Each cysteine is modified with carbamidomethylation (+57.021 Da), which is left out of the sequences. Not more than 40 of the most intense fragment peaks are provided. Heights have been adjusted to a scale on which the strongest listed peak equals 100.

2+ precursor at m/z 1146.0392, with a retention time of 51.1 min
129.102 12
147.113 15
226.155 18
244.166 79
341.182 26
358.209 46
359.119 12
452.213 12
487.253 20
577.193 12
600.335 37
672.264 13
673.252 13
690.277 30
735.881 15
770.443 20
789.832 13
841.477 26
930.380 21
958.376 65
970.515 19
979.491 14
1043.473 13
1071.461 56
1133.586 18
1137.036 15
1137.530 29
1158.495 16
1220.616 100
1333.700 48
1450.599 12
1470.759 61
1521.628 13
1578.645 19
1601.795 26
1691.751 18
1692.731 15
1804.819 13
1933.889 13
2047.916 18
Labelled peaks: 147.113 y1 +K, 244.166 y2 +P, 358.209 y3 +N, 487.253 y4 +E, 600.335 y5 +L, 770.443 y7 +GI, 841.477 y8 +A, 970.515 y9 +E, 1133.586 y10 +Y, 1220.616 y11 +S, 1333.700 y12 +I, 1470.759 y13 +H, 735.881 y13 2+, 1601.795 y14 +M, 979.491 y17 2+ +ENL, 577.193 b5, 690.277 b6 +L, 958.376 b8 +MH, 1071.461 b9 +I, 1158.495 b10 +S, 1450.599 b12 +YE, 1521.628 b13 +A, 1578.645 b14 +G, 789.832 b14 2+, 1691.751 b15 +I, 1804.819 b16 +L, 2047.916 b18 +EN, 129.102 y1-H2O, 226.155 y2-H2O, 341.182 y3-NH3, 672.264 b6-H2O, 673.252 b6-NH3, 930.380 a8, 1137.036 precursor-H2O 2+, 1137.530 precursor-NH3 2+, 359.119 internal DEN
Hits:
* SMDENLMHISYEAGILENPK, probability 99%
Mods: none; Formula: C98H155N25O34S2; Monoisotopic mass: 2290.0610 Da; Cleavages seen: 16 of 19; Taxon: Homo sapiens; Residues the ladder does not order: S1-D3, E4-N5

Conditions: Species: Homo sapiens. Acquired with HCD fragmentation.